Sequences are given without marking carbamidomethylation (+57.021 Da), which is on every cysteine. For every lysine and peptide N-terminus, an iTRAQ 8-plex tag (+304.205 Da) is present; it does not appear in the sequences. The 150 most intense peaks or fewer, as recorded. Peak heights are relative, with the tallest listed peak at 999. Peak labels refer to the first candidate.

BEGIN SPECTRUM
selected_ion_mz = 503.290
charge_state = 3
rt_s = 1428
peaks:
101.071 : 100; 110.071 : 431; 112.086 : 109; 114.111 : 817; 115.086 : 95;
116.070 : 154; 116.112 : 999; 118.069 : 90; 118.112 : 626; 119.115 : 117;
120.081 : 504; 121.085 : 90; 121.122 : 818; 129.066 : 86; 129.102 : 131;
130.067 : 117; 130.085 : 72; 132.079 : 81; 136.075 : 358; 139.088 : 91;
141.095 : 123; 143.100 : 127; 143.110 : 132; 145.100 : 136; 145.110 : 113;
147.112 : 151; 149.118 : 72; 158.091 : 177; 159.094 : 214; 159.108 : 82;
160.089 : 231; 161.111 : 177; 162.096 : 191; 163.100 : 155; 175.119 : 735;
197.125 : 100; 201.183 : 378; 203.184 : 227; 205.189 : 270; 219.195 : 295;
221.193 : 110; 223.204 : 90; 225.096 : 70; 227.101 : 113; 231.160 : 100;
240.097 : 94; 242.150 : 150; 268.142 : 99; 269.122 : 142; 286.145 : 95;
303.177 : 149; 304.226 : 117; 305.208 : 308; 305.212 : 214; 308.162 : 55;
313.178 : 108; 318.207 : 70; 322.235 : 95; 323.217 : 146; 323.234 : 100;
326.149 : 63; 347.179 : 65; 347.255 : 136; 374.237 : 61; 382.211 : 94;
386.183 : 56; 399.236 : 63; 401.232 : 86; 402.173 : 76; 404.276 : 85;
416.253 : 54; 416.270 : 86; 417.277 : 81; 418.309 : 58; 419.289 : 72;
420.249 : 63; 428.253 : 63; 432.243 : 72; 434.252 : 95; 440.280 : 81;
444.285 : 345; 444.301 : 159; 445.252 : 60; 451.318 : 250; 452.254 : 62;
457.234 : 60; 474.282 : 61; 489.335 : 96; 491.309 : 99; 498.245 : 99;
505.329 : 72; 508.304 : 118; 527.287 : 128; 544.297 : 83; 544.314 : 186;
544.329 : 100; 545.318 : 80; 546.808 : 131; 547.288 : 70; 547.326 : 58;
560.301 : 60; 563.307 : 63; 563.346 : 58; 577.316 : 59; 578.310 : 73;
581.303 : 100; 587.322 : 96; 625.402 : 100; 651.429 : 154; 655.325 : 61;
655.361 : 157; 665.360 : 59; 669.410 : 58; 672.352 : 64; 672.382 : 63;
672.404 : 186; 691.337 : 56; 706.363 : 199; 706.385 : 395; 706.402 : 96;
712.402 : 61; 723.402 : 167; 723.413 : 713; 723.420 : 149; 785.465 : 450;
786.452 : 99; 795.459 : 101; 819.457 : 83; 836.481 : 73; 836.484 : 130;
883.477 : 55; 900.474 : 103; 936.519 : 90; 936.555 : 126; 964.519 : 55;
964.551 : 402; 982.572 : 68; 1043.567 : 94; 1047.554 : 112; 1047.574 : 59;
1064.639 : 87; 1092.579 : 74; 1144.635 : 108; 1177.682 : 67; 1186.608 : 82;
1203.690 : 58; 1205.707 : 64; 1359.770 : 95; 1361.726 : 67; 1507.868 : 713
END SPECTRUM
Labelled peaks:
y1 175.119
y2 303.177
y3 416.253
y4 544.314
y5 672.382
y6 785.465
y7 900.474
y8 1047.554
b1++ 231.160
b3 723.413
b4 836.484
b5 964.551
b6++ 546.808
b7 1205.707
y1-NH3 158.091
y3-NH3 399.236
y4-NH3 527.287
y5-NH3 655.361
y7-NH3 883.477
b3-NH3 706.385
b4-NH3 819.457
a5 936.555
precursor 1507.868
imm. Q 101.071
imm. R-NH3 112.086
cleaved tag 305.212
reporter 114.111
reporter 116.112
reporter 118.112
reporter 119.115
reporter 121.122
y4 M+1 545.318
Proposed sequence: RFDLQQLQR
ID confidence: 0.99
Modifications: only the fixed ones
Calculated mass: 1506.8574 Da
Share of listed intensity explained: 40%
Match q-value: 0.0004
Source protein: Homeobox protein cut-like (CUX1, A0ABI7W627)
Protein positions: 14-22
Taxon: Felis catus
Measured neutral mass: 1506.848 Da
Order taken from the database: none

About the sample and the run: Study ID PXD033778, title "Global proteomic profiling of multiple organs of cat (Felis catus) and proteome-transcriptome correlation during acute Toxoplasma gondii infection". The sample analysed here came from Felis catus. Proteolytic enzyme: trypsin. Data were collected on TripleTOF 5600.